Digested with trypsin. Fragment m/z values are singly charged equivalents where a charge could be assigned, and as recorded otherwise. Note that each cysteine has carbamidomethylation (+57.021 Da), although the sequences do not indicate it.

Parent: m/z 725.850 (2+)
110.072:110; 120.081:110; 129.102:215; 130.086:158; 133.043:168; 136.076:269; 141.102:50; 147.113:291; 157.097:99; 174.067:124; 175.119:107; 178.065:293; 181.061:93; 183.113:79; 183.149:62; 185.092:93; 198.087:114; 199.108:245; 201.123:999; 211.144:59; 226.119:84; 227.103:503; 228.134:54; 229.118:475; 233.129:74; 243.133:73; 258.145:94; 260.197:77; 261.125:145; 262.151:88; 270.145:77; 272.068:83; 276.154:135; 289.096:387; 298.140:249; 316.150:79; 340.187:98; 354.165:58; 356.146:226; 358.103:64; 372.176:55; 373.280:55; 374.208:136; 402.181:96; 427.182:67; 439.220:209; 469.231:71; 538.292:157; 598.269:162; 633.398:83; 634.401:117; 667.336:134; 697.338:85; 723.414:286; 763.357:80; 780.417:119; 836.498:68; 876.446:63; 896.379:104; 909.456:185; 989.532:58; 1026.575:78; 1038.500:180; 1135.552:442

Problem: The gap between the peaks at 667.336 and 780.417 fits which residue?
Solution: The peaks are 113.081 apart, matching leucine or isoleucine (L/I) with residue mass 113.084.

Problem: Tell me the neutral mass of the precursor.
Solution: From (m/z − 1.00728) × 2 we get 1449.685 Da.

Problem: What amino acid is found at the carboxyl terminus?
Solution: Lysine (K).

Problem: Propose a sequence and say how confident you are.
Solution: DLSPEELEVYEK
Reliability: secure
Alternatives: nothing close

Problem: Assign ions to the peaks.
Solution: y1-H2O+ (129.102), y1-NH3+ (130.086), imm. Y (136.076), y1+ (147.113), SP-CO internal (157.097), SP internal (185.092), PE-CO internal (199.108), a2+ (201.123), PE internal (227.103), b2+ (229.118), EL internal (243.133), y2-H2O+ (258.145), y2+ (276.154), b3-H2O+ (298.140), b3+ (316.150), EEL-H2O internal (354.165), PEE internal (356.146), EEL internal (372.176), y3+ (439.220), PEEL internal (469.231), y4+ (538.292), PEELE internal (598.269), y5+ (667.336), PEELEV internal (697.338), y6+ (780.417), y7+ (909.456), y8+ (1038.500), y9+ (1135.552)

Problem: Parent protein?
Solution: Methyltransferase-like protein 17, mitochondrial (LOC118278847, A0A9R0ER58, Spodoptera frugiperda), residues 117 to 128; number of other genes with the same peptide: 1.

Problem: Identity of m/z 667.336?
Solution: Peak m/z 667.336 -> y5+: the last 5 residues (EVYEK), charge 1+.